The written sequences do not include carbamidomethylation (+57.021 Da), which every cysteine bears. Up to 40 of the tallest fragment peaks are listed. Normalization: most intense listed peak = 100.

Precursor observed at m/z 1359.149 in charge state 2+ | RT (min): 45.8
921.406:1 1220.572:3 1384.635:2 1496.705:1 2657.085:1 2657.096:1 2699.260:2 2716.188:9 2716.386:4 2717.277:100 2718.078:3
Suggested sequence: SASGTSTSELGELIYGGTNTADNSGSIK
Confidence: 60%
Peak annotations:
ion	m/z
b10	921.406
b13	1220.572
y14	1384.635
b15	1496.705
precursor	2717.277

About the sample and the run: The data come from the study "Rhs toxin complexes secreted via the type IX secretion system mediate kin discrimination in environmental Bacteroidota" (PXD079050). In terms of species, the sample is from Chryseobacterium nematophagum. Recorded for this sample: material: culture supernatant (secreted proteins); time: overnight culture; extract: TCA precipitation. The protein sample was treated with trypsin for digestion. Data were collected on timsTOF HT.